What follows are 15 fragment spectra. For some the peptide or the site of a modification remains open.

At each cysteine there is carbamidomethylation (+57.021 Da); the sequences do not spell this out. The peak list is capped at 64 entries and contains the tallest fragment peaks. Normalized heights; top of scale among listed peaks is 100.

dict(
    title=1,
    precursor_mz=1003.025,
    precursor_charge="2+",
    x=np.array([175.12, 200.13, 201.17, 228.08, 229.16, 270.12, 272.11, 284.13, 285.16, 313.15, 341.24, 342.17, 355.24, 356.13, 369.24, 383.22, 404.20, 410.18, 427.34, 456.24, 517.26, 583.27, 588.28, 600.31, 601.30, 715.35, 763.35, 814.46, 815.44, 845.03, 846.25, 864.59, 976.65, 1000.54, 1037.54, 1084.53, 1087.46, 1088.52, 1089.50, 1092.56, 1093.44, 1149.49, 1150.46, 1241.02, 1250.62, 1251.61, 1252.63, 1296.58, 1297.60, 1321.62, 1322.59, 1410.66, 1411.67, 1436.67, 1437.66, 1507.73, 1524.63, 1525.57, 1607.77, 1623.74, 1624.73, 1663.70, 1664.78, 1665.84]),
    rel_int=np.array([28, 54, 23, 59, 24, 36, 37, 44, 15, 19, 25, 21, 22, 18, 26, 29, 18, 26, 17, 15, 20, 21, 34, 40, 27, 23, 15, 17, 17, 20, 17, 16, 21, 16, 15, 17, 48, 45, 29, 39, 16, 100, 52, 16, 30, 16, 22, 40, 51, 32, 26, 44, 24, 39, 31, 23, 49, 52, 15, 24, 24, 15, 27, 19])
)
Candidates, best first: {"NIIGGIDAYSSVVDQSIPR at M+1": "99%"}
Fragment annotation: 175.12 y1; 272.11 y2; 600.31 y5; 715.35 y6; 814.46 y7; 1000.54 y9; 1087.46 y10; 1250.62 y11; 1321.62 y12; 1436.67 y13; 1663.70 y16; 228.08 b2; 341.24 b3; 583.27 y5-NH3; 200.13 a2; 313.15 a3; 1251.61 y11 M+1; 1322.59 y12 M+1; 1437.66 y13 M+1

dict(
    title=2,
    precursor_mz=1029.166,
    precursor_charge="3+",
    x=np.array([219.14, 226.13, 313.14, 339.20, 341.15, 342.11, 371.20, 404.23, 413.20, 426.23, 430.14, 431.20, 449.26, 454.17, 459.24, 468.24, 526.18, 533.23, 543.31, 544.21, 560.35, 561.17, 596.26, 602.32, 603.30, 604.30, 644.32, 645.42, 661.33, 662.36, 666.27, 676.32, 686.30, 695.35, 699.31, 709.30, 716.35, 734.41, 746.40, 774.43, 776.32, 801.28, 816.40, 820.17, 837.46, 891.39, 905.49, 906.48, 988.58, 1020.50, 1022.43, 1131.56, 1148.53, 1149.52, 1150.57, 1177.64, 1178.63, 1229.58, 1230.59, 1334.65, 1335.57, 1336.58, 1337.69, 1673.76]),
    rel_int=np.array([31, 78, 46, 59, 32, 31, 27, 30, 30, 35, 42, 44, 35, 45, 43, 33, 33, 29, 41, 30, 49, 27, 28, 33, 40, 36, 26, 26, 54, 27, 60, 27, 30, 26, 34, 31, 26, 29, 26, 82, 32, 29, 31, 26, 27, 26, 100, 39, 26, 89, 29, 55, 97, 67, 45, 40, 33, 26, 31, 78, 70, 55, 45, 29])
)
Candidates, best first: {"TM(+15.99)LSFITCDAAVSPQLWQDMLTTAVNR": "90%"}
Fragment annotation: 459.24 y4; 560.35 y5; 661.33 y6; 774.43 y7; 905.49 y8; 1020.50 y9; 1148.53 y10; 1334.65 y11; 449.26 b4; 596.26 b5; 709.30 b6; 820.17 b15²⁺; 371.20 y3-NH3; 644.32 y6-NH3; 431.20 b4-H2O; 662.36 y6 M+1; 906.48 y8 M+1; 1149.52 y10 M+1; 1335.57 y11 M+1

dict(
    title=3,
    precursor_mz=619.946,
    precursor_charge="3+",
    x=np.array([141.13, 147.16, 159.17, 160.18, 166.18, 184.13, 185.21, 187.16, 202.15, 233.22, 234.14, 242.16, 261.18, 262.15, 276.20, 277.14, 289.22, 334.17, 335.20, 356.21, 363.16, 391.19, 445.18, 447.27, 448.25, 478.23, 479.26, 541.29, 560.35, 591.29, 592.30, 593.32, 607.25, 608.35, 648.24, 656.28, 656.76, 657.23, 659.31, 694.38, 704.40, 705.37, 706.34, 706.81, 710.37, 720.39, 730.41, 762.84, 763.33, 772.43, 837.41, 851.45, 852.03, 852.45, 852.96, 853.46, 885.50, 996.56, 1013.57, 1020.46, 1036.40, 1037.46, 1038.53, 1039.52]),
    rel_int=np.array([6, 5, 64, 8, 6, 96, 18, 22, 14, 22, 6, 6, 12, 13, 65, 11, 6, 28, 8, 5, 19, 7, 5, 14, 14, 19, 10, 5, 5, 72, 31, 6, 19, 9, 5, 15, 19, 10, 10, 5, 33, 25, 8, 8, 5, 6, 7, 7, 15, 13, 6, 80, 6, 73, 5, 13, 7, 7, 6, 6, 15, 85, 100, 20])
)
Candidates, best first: {"ADFNVPVDNGSITDDTR + a sodium ion in place of a proton (+21.982 Da) (site open)": "90%"}
Fragment annotation: 276.20 y2; 391.19 y3; 607.25 y5; 720.39 y6; 656.76 y12²⁺; 763.33 y14²⁺; 187.16 b2; 334.17 b3; 159.17 a2; 608.35 y5 M+1

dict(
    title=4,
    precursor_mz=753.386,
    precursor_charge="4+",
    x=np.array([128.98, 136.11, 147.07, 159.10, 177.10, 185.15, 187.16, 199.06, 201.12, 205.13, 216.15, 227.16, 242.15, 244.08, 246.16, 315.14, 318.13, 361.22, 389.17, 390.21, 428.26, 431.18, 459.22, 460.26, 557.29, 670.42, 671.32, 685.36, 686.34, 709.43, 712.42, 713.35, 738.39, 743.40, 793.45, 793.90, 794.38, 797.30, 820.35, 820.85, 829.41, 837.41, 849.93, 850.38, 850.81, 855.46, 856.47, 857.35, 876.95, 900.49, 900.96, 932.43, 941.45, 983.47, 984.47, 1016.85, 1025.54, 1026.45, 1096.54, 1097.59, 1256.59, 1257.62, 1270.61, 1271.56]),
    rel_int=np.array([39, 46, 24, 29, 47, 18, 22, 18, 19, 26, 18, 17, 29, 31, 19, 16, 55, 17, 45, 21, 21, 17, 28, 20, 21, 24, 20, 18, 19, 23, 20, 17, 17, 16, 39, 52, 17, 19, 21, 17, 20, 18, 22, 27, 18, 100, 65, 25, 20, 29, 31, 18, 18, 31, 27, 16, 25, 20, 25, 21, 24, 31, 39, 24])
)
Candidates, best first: {"GFIAIDQSQSYTLTDLCLKPTTYFVK at M+1": "90%"}
Fragment annotation: 147.07 y1; 246.16 y2; 855.46 y7; 428.26 y7²⁺; 983.47 y8; 1096.54 y9; 1256.59 y10; 685.36 y11²⁺; 793.90 y13²⁺; 850.38 y14²⁺; 900.96 y15²⁺; 1025.54 y17²⁺; 205.13 b2; 318.13 b3; 389.17 b4; 820.85 b15²⁺; 128.98 y1-H2O; 837.41 y7-H2O; 177.10 a2; 361.22 a4; 932.43 a9; 136.11 imm(Y); 856.47 y7 M+1; 1097.59 y9 M+1

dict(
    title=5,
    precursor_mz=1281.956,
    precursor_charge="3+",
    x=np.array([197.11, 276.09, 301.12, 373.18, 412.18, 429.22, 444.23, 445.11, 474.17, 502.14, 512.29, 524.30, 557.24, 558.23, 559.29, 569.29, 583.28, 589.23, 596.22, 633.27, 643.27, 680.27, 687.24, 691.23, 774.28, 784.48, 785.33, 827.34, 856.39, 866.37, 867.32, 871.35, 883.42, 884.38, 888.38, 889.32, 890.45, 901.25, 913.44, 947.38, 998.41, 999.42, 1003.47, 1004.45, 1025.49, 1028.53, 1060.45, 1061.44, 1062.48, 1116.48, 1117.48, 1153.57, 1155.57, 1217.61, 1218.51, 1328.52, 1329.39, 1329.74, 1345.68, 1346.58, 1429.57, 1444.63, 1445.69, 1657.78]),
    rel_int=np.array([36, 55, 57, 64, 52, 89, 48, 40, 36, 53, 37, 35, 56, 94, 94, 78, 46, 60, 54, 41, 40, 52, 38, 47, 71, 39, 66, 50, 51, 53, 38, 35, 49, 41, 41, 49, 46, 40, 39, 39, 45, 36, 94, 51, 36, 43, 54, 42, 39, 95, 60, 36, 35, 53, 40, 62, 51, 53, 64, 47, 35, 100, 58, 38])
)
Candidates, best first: {"MLQM(+15.99)LGEAGIIEPVVGTDEWNVVQTLDNSEEQGPK at M+1": "80%", "M(+15.99)LQMLGEAGIIEPVVGTDEWNVVQTLDNSEEQGPK at M+1": "20%"}
The doubt is over which residue is modified.
Fragment annotation for the leading candidate: 301.12 y3; 429.22 y4; 558.23 y5; 687.24 y6; 774.28 y7; 888.38 y8; 1003.47 y9; 1116.48 y10; 1217.61 y11; 1345.68 y12; 1444.63 y13; 1657.78 y15; 373.18 b3; 633.27 b5; 947.38 b9; 1060.45 b10; 1155.57 b11-H2O; 502.14 b4-H2O or y9²⁺; 1004.45 y9 M+1; 1061.44 b10 M+1; 1117.48 y10 M+1; 1218.51 y11 M+1; 1346.58 y12 M+1; 1445.69 y13 M+1

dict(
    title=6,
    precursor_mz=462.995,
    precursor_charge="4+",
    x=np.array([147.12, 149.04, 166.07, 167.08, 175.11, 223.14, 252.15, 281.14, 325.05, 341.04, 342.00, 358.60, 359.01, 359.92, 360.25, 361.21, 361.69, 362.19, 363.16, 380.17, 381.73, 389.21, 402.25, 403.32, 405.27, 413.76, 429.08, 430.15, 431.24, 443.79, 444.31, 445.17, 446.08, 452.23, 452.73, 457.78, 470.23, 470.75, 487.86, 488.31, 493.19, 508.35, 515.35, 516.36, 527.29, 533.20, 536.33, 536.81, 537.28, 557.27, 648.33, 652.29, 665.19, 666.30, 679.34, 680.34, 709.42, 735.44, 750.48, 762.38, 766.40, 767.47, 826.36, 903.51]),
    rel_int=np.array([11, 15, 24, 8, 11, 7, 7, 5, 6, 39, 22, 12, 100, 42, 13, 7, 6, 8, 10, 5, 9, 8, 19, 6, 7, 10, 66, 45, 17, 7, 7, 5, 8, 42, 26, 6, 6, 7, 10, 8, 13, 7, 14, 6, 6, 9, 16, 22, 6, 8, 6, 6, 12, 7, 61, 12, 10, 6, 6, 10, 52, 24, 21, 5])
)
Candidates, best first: {"NQHLN(+0.98)GIPAHGGHLINR": "95%"}
Fragment annotation: 175.11 y1; 402.25 y3; 515.35 y4; 652.29 y5; 709.42 y6; 766.40 y7; 903.51 y8; 452.23 y8²⁺; 487.86 y9²⁺; 679.34 y13²⁺; 735.44 y14²⁺; 380.17 b3; 493.19 b4; 665.19 b6; 363.16 b3-NH3; 648.33 b6-NH3; 533.20 b10-H2O²⁺; 362.19 b3-H2O or b10³⁺; 536.33 y10²⁺ or y15³⁺; 403.32 y3 M+1; 516.36 y4 M+1; 767.47 y7 M+1

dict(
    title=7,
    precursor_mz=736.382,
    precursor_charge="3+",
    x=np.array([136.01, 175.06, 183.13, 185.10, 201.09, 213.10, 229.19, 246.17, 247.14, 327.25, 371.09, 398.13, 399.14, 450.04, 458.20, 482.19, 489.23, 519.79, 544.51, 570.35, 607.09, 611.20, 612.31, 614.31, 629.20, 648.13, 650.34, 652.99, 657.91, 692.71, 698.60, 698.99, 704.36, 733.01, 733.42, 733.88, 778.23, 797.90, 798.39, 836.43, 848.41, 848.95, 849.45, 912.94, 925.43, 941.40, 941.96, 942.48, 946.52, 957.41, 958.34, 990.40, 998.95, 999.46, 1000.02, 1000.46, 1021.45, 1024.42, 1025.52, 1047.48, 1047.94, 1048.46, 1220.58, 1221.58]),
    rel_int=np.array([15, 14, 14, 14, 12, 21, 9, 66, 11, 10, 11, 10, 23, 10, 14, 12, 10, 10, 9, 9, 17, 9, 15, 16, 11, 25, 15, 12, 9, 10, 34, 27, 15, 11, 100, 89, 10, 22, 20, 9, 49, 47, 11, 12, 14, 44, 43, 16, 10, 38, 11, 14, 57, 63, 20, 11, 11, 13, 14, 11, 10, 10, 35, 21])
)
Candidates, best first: {"LPN(+0.98)GETEPVVQVSELRPDAR": "80%"}
Fragment annotation: 175.06 y1; 246.17 y2; 458.20 y4; 614.31 y5; 733.42 y13²⁺; 798.39 y14²⁺; 848.41 y15²⁺; 912.94 y16²⁺; 941.40 y17²⁺; 999.46 y18²⁺; 1047.48 y19²⁺; 698.99 y19³⁺; 925.43 y8-H2O; 1025.52 y9-NH3; 183.13 a2

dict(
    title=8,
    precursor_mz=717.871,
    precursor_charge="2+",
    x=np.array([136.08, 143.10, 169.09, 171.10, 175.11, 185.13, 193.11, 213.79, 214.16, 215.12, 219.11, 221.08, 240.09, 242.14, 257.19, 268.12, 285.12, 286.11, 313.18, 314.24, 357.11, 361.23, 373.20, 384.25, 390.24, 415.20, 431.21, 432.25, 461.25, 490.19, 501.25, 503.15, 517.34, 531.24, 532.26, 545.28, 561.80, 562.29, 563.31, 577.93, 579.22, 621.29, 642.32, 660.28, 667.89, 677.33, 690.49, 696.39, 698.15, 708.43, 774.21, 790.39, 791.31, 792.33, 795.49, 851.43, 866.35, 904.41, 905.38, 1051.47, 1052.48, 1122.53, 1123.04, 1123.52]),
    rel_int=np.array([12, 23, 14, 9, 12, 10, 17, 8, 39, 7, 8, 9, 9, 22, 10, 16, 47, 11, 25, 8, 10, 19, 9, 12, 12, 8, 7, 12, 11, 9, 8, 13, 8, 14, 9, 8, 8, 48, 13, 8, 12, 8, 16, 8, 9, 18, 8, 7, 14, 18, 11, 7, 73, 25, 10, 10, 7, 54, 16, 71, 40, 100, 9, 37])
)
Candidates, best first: {"AAAVAFINN(+0.98)TASQR": "98%"}
Fragment annotation: 175.11 y1; 390.24 y3; 461.25 y4; 562.29 y5; 677.33 y6; 791.31 y7; 904.41 y8; 1051.47 y9; 1122.53 y10; 561.80 y10²⁺; 143.10 b2; 214.16 b3; 313.18 b4; 384.25 b5; 531.24 b6; 285.12 y2-H2O; 373.20 y3-NH3; 545.28 y5-NH3; 660.28 y6-NH3; 563.31 y5 M+1; 792.33 y7 M+1; 905.38 y8 M+1; 1052.48 y9 M+1

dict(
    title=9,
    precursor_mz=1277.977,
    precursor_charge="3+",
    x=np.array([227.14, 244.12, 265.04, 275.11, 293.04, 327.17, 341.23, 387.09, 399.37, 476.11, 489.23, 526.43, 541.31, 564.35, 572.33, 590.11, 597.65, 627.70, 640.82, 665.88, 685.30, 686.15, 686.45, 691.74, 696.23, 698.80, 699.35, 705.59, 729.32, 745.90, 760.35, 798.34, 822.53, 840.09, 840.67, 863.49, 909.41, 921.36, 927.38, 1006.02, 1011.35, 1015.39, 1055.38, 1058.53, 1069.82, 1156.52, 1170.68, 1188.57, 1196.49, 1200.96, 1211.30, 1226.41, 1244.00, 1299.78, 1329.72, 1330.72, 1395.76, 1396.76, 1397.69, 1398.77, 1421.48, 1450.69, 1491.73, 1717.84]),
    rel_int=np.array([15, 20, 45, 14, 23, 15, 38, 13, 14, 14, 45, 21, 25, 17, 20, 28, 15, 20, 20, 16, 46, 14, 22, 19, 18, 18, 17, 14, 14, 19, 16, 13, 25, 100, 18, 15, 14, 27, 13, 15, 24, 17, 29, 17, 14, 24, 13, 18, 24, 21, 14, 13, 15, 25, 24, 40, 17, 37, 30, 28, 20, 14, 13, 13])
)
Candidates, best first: {"EYITTLIKPQSESSANETLTQTPQTNVEEEKPPK at M+1": "45%"}
Fragment annotation: 244.12 y2; 341.23 y3; 1170.68 y10; 1395.76 y12; 863.49 y15²⁺; 293.04 b2; 745.90 b13²⁺; 1330.72 b24²⁺; 227.14 y2-NH3; 275.11 b2-H2O; 489.23 b4-H2O; 265.04 a2

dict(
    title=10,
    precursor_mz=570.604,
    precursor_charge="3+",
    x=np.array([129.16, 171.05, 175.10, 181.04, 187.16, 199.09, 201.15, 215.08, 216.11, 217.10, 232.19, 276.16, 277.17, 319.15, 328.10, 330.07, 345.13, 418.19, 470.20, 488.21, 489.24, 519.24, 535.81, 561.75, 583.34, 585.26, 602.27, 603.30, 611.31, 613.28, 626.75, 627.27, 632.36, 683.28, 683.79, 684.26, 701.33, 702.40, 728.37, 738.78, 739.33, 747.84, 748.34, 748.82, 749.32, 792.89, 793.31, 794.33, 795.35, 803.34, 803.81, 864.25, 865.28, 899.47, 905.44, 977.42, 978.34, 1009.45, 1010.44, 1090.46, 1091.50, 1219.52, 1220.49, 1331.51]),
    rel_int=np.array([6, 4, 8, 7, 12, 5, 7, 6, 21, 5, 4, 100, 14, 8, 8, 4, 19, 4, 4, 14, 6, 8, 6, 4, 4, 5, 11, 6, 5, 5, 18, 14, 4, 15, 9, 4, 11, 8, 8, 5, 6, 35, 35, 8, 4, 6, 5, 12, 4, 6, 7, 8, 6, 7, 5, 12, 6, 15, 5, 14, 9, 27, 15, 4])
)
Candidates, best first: {"SQEILAETDVNPDTR and a sodium ion in place of a proton (+21.982 Da), position not fixed by the fragments": "90%"}
Fragment annotation: 175.10 y1; 276.16 y2; 488.21 y4; 602.27 y5; 701.33 y6; 626.75 y11²⁺; 683.28 y12²⁺; 748.34 y13²⁺; 216.11 b2; 345.13 b3; 793.31 b7; 1009.45 b9; 470.20 y4-H2O; 585.26 y5-NH3; 899.47 y8-H2O; 199.09 b2-NH3; 328.10 b3-NH3; 1090.46 b10-H2O; 489.24 y4 M+1; 1010.44 b9 M+1; 1091.50 b10-H2O M+1

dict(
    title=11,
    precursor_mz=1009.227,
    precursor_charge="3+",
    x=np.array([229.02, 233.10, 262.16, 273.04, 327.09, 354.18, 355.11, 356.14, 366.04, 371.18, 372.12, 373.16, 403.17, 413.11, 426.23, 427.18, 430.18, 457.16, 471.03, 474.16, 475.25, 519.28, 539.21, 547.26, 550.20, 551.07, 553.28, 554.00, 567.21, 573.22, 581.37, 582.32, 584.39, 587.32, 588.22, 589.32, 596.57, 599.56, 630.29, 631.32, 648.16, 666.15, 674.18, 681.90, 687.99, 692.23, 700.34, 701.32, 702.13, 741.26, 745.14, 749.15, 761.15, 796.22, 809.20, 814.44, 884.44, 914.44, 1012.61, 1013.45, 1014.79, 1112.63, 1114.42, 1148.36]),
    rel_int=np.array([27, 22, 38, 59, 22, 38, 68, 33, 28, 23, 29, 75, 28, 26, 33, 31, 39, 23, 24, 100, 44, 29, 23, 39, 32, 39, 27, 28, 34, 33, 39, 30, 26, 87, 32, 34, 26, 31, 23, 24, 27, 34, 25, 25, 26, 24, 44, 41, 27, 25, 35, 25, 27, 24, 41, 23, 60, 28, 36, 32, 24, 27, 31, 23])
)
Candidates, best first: {"TAAFSLPILEQIDIDTNAVQALILTPTR at M+1": "90%"}
Fragment annotation: 373.16 y3; 474.16 y4; 587.32 y5; 700.34 y6; 884.44 y8; 1012.61 y9; 1112.63 y20²⁺; 914.44 b9; 814.44 b15²⁺; 457.16 y4-NH3; 573.22 b6-H2O; 588.22 y5 M+1

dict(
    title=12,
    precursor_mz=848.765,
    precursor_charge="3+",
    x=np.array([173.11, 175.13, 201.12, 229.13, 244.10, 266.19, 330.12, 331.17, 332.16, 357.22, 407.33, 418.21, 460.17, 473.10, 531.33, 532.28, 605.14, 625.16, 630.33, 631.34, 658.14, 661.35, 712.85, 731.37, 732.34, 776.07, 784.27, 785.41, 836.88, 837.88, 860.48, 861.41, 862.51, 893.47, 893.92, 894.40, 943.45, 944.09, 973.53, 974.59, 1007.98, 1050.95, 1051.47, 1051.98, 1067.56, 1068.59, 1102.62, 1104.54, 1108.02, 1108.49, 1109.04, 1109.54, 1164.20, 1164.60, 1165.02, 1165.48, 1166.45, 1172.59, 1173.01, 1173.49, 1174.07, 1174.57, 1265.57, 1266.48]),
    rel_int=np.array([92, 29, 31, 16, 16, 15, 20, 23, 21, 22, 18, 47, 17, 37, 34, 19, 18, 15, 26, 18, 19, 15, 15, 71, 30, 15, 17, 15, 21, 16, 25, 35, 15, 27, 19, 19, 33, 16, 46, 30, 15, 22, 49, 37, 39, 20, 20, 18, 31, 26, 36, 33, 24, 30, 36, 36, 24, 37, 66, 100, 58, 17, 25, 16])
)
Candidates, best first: none found

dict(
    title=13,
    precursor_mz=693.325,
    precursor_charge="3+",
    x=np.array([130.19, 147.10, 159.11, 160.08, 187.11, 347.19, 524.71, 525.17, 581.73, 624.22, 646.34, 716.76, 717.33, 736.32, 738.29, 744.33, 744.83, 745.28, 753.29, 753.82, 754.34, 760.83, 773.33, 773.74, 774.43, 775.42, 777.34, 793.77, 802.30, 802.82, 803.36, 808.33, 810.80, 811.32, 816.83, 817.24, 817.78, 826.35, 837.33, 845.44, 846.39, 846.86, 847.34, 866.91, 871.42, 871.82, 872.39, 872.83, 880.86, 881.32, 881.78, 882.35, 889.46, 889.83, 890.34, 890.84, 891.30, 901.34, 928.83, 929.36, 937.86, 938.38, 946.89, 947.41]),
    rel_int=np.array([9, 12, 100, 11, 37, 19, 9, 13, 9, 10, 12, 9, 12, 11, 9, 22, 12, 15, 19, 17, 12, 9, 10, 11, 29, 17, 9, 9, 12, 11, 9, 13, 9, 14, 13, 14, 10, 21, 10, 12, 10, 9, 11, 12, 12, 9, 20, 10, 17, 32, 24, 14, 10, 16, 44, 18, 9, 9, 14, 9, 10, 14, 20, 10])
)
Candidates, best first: {"SVISADSSGSFIDGAGLESLK and a calcium ion in place of two protons (+37.947 Da), position not fixed by the fragments": "90%"}
Fragment annotation: 147.10 y1; 347.19 y3; 646.34 y6; 717.33 y7; 774.43 y8; 753.29 y15²⁺; 810.80 y16²⁺; 890.34 y18²⁺; 187.11 b2; 716.76 b15²⁺; 159.11 a2; 881.32 y18-H2O²⁺ or y18-NH3²⁺; 775.42 y8 M+1

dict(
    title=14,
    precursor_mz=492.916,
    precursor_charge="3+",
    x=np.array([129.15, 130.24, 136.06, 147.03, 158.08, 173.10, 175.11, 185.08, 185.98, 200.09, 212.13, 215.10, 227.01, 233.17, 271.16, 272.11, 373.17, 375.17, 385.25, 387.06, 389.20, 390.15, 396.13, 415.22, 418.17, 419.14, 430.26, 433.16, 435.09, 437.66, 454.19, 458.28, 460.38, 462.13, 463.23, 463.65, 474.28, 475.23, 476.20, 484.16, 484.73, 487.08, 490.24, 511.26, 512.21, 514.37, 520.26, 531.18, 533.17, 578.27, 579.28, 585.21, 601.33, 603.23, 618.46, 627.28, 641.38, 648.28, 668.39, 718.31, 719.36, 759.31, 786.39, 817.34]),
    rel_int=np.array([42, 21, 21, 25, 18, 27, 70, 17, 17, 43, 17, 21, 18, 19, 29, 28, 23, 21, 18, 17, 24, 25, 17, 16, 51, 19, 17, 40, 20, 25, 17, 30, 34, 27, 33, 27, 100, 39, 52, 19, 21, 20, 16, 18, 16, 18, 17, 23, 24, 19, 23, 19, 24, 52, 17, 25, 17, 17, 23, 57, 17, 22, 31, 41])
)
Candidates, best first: {"AGAAFIQVDEPAMR at M+1": "99%"}
Fragment annotation: 175.11 y1; 474.28 y4; 718.31 y6; 817.34 y7; 129.15 b2; 200.09 b3; 271.16 b4; 418.17 b5; 531.18 b6; 158.08 y1-NH3; 390.15 a5; 603.23 y5 or y10²⁺; 419.14 b5 M+1; 475.23 y4 M+1; 719.36 y6 M+1

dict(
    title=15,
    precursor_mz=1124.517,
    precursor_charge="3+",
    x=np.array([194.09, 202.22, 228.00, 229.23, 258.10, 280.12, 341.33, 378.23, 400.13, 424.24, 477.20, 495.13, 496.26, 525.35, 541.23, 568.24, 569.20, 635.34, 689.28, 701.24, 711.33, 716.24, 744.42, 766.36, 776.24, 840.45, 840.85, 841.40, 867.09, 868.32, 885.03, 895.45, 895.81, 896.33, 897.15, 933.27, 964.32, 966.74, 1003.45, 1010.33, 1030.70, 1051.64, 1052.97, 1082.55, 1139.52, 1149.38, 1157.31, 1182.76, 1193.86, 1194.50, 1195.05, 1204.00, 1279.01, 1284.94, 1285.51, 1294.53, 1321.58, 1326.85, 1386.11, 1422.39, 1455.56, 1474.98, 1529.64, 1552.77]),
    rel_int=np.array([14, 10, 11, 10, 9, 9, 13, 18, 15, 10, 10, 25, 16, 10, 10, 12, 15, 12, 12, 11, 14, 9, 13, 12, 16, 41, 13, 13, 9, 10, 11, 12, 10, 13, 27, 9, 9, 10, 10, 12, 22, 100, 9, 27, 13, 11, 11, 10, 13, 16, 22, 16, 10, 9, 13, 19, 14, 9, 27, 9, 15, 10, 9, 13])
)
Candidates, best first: {"LNSNSSEAYQNLGEALKEQGNLDEATVCCR at M+1": "70%", "LNSNSSEAYQNLGEALKEQ(+0.98)GNLDEATVCCR": "15%"}
The extra dalton could be deamidation or an isotope peak.
Fragment annotation for the leading candidate: 495.13 y3; 766.36 y6; 895.45 y7; 1010.33 y8; 1294.53 y11; 1422.39 y12; 840.45 y14²⁺; 897.15 y15²⁺; 1139.52 y20²⁺; 1284.94 y22²⁺; 228.00 b2; 1321.58 b12; 477.20 y3-H2O

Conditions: Species: Trichodesmium erythraeum IMS101. Experimental condition: strain: IMS101. Digestion protease: trypsin. Mass spectrometer used: Orbitrap Fusion. The fragment scans are low resolution (about ±0.5 m/z).